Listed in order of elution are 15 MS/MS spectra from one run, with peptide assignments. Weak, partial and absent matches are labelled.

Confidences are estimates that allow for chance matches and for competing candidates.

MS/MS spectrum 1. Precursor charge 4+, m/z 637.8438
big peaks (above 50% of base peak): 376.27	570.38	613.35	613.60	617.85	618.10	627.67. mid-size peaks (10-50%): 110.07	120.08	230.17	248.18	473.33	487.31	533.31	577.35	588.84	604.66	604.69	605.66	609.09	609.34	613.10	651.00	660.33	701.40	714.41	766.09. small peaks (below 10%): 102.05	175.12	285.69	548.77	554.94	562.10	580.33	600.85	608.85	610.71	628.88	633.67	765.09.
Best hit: (tmt)-TTTPAPVFRPTPC(cam)RS(ph)PPK(tmt) (prob. 85%); else (tmt)-TTTPAPVFRPT(ph)PC(cam)RSPPK(tmt) (prob. 5%)
Localization is not certain.
Precursor mass error: +0.9 ppm | Intensity explained: 48% | Residues the ladder does not order: T1-T3, P4-A5, P6-R9, P10-R14
Identified fragments, taking the likeliest candidate: precursor-H3PO4++++ at 613.35, precursor-H3PO4++++ isotope at 613.60, y1+ at 376.27, y3+ at 570.38, tag ion at 230.17, y2+ at 473.33, b15+++ at 660.33, immonium F at 120.08, b5+ at 701.40, b14+++ at 604.66, b3+ at 533.31, b9++ at 600.85, y3++ at 285.69

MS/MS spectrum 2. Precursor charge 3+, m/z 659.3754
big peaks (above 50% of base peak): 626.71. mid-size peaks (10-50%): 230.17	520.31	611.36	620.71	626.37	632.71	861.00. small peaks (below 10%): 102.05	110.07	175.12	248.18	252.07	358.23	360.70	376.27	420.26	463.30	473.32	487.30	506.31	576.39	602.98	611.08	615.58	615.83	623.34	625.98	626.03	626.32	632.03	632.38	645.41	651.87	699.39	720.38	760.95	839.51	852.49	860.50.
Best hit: (tmt)-QVNQLARPPS(ph)TVK(tmt) (prob. 98%)
Precursor mass error: +1.1 ppm | Intensity explained: 50% | Residues the ladder does not order: V2-Q4, L5-R7, P8-S10, T11-V12
Identified fragments: precursor-H3PO4+++ at 626.71, tag ion at 230.17, b7++ at 520.31, y1+ at 376.27, b10-H3PO4++ at 651.87, b1+ at 358.23, y6-H3PO4+ at 839.51, y3+ at 576.39, y12-H3PO4++ at 760.95, y4-H3PO4+ at 645.41, y6-H3PO4++ at 420.26, b4+ at 699.39

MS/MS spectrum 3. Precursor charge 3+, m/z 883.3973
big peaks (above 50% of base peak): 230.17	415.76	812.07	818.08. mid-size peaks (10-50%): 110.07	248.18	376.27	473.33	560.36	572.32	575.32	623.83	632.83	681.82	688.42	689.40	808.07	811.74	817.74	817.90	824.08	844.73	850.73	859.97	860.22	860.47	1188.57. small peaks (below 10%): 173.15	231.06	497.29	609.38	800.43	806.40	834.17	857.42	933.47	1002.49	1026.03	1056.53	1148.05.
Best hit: (tmt)-AGK(tmt)DYS(ph)SDWS(ph)DEESPK(tmt) (prob. 55%); else (tmt)-AGK(tmt)DYSS(ph)DWS(ph)DEESPK(tmt) (prob. 45%)
Localization is not certain.
Identified fragments, taking the likeliest candidate: b4++ at 415.76, tag ion at 230.17, precursor-H3PO4+++ at 850.73, y2+ at 473.33, b8-H3PO4++ at 632.83, y1+ at 376.27, y3+ at 560.36, y8-H3PO4+ at 1188.57, y4+ at 689.40, b7-H3PO4++ at 575.32, b8++ at 681.82, b5++ at 497.29, y6+ at 933.47, y7-H3PO4+ at 1002.49, y5-H2O+ at 800.43

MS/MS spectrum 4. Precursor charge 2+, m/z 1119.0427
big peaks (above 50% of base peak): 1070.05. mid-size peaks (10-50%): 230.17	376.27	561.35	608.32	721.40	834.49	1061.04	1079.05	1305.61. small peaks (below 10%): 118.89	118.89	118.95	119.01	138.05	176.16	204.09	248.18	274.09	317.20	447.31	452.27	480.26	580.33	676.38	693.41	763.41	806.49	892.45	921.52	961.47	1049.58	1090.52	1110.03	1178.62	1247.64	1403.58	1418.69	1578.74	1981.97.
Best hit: (tmt)-SYQLISQES(ph)ESDNAK(tmt) (prob. 99%)
Precursor mass error: +1.9 ppm | Intensity explained: 83% | Residues the ladder does not order: none
Identified fragments: precursor-H3PO4++ at 1070.05, b4+ at 721.40, b5+ at 834.49, tag ion at 230.17, y3+ at 561.35, b3+ at 608.32, y1+ at 376.27, y10-H3PO4+ at 1305.61, b2+ at 480.26, b1+ at 317.20, y2+ at 447.31, y5+ at 763.41, b6+ at 921.52, y8-H3PO4+ at 1090.52, y11-H3PO4+ at 1418.69, y7-H3PO4+ at 961.47, y6+ at 892.45, b8+ at 1178.62, a4+ at 693.41, b7+ at 1049.58, precursor-H2O++ at 1110.03, a3+ at 580.33, y4+ at 676.38, a5+ at 806.49, b12-H3PO4+ at 1578.74, b9-H3PO4+ at 1247.64, y10+ at 1403.58, a2+ at 452.27

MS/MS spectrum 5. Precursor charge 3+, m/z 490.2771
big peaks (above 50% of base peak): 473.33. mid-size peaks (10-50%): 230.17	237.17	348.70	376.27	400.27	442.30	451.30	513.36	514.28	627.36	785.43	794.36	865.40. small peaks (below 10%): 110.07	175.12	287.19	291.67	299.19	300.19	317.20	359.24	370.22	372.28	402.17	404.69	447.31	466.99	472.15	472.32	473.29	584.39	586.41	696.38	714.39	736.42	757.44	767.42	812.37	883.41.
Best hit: (tmt)-SQS(ph)LSALPK(tmt) (prob. 95%)
Precursor mass error: -0.6 ppm | Intensity explained: 53% | Residues the ladder does not order: Q2-S5
Identified fragments: y2+ at 473.33, y1+ at 376.27, y2++ at 237.17, tag ion at 230.17, b5-H2O+ at 794.36, b6-H3PO4+ at 785.43, b3-H3PO4+ at 514.28, b6-H2O+ at 865.40, b4-H3PO4+ at 627.36, b5-H3PO4+ at 714.39, b1+ at 317.20, b5+ at 812.37, b6+ at 883.41, y3+ at 586.41

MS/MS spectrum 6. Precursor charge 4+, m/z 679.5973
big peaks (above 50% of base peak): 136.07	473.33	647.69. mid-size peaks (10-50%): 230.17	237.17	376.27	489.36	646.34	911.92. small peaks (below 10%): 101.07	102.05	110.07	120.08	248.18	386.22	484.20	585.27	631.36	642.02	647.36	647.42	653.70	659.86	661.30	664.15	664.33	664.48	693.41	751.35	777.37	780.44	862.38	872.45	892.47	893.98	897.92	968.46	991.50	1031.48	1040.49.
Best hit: (tmt)-SS(ph)PTLPSSEREEGGVLSGYPK(tmt) (prob. 80%); else (tmt)-S(ph)SPTLPSSEREEGGVLSGYPK(tmt) (prob. 10%)
Localization is not certain.
Identified fragments, taking the likeliest candidate: y2+ at 473.33, immonium Y at 136.07, y1+ at 376.27, y2++ at 237.17, tag ion at 230.17, b15++ at 911.92, b14++ at 862.38, b2-H3PO4+ at 386.22, b18++ at 1040.49, b2+ at 484.20, b5-H2O+ at 777.37, immonium E at 102.05, b18-H2O++ at 1031.48, y5+ at 780.44, b18-H3PO4++ at 991.50, y4+ at 693.41, b16++ at 968.46

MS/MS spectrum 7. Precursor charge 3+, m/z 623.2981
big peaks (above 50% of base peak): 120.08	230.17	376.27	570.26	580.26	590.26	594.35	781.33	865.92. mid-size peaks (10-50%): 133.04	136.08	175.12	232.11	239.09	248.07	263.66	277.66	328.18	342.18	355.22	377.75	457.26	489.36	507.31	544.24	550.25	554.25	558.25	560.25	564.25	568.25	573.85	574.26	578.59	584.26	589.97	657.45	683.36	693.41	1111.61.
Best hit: (tmt)-ATS(ph)PDFSC(cam)VSMK(tmt) (prob. 80%); else (tmt)-AT(ph)SPDFSC(cam)VSMK(tmt) (prob. 10%)
Localization is not certain.
Identified fragments, taking the likeliest candidate: y3+ at 594.35, immonium F at 120.08, y1+ at 376.27, b5+ at 781.33, tag ion at 230.17, y4+ at 693.41, y2+ at 507.31, b5-H3PO4+ at 683.36, immonium C(cam) at 133.04

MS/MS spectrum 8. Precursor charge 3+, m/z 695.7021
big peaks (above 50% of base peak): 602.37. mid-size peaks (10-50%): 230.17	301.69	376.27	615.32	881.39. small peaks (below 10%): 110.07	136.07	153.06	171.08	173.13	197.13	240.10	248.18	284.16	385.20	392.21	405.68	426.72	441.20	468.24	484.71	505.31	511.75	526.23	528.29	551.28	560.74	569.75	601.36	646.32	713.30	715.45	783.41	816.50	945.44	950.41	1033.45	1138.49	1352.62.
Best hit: (tmt)-TQSS(ph)PASTSLTLPEK(tmt) (prob. 55%); else (tmt)-TQS(ph)SPASTSLTLPEK(tmt) (prob. 35%); else (tmt)-T(ph)QSSPASTSLTLPEK(tmt) (prob. 10%)
Localization is not certain.
Identified fragments, taking the likeliest candidate: y3+ at 602.37, y1+ at 376.27, y3++ at 301.69, tag ion at 230.17, b6+ at 881.39, b4-H3PO4+ at 615.32, y2+ at 505.31, y5+ at 816.50, y4+ at 715.45, b7-H2O+ at 950.41, b6-H3PO4+ at 783.41, b4+ at 713.30, b9-H2O+ at 1138.49, b3-H2O+ at 528.29, b11-H2O+ at 1352.62

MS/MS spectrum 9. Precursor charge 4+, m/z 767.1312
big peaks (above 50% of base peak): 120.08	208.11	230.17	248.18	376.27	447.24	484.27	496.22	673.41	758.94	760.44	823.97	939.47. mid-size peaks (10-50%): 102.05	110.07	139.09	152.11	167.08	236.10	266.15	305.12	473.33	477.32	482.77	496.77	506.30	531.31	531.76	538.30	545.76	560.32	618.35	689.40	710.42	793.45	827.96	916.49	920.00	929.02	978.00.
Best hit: (tmt)-TQTLSSS(ph)PPSSS(ph)PPK(tmt)LMEDTK(tmt) (prob. 75%); else (tmt)-TQTLSS(ph)SPPSSS(ph)PPK(tmt)LMEDTK(tmt) (prob. 10%)
Localization is not certain.
Identified fragments, taking the likeliest candidate: b5+ at 760.44, y9++ at 758.94, tag ion at 230.17, y1+ at 376.27, b4+ at 673.41, b3+ at 560.32, y2+ at 477.32, y9+++ at 506.30, b7-H3PO4+ at 916.49, y10-H3PO4++ at 793.45, y8++ at 710.42, y13++ at 978.00, immonium E at 102.05

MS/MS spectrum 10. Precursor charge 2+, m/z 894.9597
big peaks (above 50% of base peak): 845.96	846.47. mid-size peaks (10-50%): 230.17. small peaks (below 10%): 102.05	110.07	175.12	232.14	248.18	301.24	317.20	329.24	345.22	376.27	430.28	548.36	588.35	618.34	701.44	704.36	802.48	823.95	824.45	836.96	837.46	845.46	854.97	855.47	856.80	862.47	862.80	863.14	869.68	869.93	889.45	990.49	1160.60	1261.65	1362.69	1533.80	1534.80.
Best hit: (tmt)-VTTGLTPGS(ph)YASLGR (prob. 55%); else (tmt)-VTTGLTPGSYAS(ph)LGR (prob. 45%)
Localization is not certain.
Identified fragments, taking the likeliest candidate: precursor-H3PO4++ isotope at 846.47, precursor-H3PO4++ at 845.96, tag ion at 230.17, b1+ at 329.24, b6+ at 802.48, y9-H3PO4+ at 889.45, a1+ at 301.24, y14-H3PO4+ at 1362.69, b5+ at 701.44, y1+ at 175.12, y3+ at 345.22, b2+ at 430.28, y10-H3PO4+ at 990.49, b4+ at 588.35, y2+ at 232.14, y13-H3PO4+ at 1261.65, y12-H3PO4+ at 1160.60

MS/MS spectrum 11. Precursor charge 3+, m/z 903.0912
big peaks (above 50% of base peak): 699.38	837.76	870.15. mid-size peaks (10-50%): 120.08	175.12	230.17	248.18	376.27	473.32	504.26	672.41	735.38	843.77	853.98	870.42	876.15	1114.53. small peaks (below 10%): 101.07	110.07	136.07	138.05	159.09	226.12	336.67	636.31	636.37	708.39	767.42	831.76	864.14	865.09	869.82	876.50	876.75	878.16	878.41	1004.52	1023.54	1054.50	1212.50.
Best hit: (tmt)-YENVPLIGRGS(ph)PPPSYS(ph)PTMR (prob. 75%); else (tmt)-YENVPLIGRGS(ph)PPPS(ph)YSPTMR (prob. 15%)
Localization is not certain.
Identified fragments, taking the likeliest candidate: b11-H3PO4++ at 699.38, tag ion at 230.17, y10-H3PO4+ at 1114.53, y4+ at 504.26, precursor-H3PO4+++ at 870.42, y1+ at 175.12, b4+ at 735.38, b9++ at 636.37, immonium Y at 136.07, b3+ at 636.31, y10+ at 1212.50

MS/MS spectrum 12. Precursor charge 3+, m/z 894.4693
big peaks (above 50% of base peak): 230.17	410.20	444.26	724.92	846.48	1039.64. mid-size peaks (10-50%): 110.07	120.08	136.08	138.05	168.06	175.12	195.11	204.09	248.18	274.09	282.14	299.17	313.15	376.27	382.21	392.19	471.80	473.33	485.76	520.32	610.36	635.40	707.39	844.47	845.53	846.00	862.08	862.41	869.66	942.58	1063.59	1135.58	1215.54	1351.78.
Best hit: (tmt)-VDPPS(ph)PTTEPPSQPPPLPLHIR (prob. 85%)
Precursor mass error: +1.2 ppm | Intensity explained: 57% | Residues the ladder does not order: V1-D2, P3-E9, P11-Q13, P16-L17, P18-I21
Identified fragments: y9+ at 1039.64, y13++ at 724.92, b2+ at 444.26, tag ion at 230.17, PPSQ internal at 410.20, y8+ at 942.58, y9++ at 520.32, b5-H3PO4+ at 707.39, y8++ at 471.80, immonium H at 110.07, b9-H3PO4+ at 1135.58, y7+ at 845.53, y1+ at 175.12, y5+ at 635.40, PPS internal at 282.14, PP internal at 195.11, b9-H2O+ at 1215.54, y12+ at 1351.78, PSQ internal at 313.15

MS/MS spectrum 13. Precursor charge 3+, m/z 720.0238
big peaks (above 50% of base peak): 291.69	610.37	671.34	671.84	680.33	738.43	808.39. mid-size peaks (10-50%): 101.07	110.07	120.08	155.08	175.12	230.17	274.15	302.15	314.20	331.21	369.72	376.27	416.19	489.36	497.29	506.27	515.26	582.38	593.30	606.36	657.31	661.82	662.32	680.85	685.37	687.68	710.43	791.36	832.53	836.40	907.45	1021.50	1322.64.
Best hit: (tmt)-TPS(ph)IQPGFNVQSSPFSR (prob. 99%)
Precursor mass error: +1.7 ppm | Intensity explained: 60% | Residues the ladder does not order: P2-Q5, P6-F8, P14-S16
Identified fragments: b5-H3PO4+ at 738.43, y7+ at 808.39, y6+ at 680.33, b4-H3PO4+ at 610.37, b5+ at 836.40, b1+ at 331.21, immonium F at 120.08, PG internal at 155.08, PGFN internal at 416.19, tag ion at 230.17, y12+ at 1322.64, immonium Q at 101.07, y9+ at 1021.50, y4+ at 506.27, y8+ at 907.45, b3-H3PO4+ at 497.29, PGFNV internal at 515.26, y6-H2O+ at 662.32, y1+ at 175.12, y5+ at 593.30, PGF internal at 302.15, y7-NH3+ at 791.36, y12++ at 661.82

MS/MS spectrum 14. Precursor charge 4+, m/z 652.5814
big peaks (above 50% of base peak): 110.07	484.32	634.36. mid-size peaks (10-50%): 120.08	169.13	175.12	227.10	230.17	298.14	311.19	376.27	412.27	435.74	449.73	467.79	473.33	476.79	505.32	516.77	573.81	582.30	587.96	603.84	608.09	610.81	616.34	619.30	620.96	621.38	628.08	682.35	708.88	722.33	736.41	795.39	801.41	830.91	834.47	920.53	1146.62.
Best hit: (tmt)-LS(ph)PSRLS(ph)PSFPEALDHPLVR (prob. 65%); else (tmt)-LS(ph)PS(ph)RLSPSFPEALDHPLVR (prob. 10%); else (tmt)-LS(ph)PSRLSPS(ph)FPEALDHPLVR (prob. 5%)
Localization is not certain.
Identified fragments, taking the likeliest candidate: y4+ at 484.32, immonium H at 110.07, y5+ at 621.38, b2-H3PO4+ at 412.27, b7-H3PO4++ at 516.77, immonium F at 120.08, tag ion at 230.17, precursor-H3PO4++++ at 628.08, y1+ at 175.12, y6+ at 736.41, y10++ at 573.81, y5++ at 311.19, PEA internal at 298.14, b10-H2O++ at 722.33, y10+ at 1146.62, b13-H3PO4++ at 830.91, PE internal at 227.10, b10-H3PO4++ at 682.35, y8+ at 920.53, b12-H3PO4++ at 795.39

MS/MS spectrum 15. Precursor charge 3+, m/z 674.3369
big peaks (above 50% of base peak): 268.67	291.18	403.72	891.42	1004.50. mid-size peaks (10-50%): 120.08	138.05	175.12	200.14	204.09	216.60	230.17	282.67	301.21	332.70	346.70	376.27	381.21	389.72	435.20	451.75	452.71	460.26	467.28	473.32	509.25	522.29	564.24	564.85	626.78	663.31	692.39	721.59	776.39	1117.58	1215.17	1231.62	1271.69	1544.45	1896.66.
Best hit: (tmt)-APS(ph)PQNLLDLVEMER (prob. 99%)
Precursor mass error: -0.7 ppm | Intensity explained: 38% | Residues the ladder does not order: P2-Q5, M13-E14
Identified fragments: y7+ at 891.42, y8+ at 1004.50, b3-H3PO4+ at 467.28, y6+ at 776.39, y1+ at 175.12, tag ion at 230.17, b1+ at 301.21, y5+ at 663.31, y4+ at 564.24, y10+ at 1231.62, y9+ at 1117.58, y3+ at 435.20, b5-H3PO4+ at 692.39

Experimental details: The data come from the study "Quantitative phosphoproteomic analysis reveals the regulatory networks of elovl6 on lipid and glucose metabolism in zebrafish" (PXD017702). The sample comes from Danio rerio. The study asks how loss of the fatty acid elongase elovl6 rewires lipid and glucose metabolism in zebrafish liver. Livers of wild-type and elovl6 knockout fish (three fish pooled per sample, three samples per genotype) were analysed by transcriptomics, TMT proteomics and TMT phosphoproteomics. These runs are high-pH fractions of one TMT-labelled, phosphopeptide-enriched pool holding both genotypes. The proteins had been digested by trypsin. The peptide ions were fragmented by HCD; the mass spectrometer was Q Exactive Plus.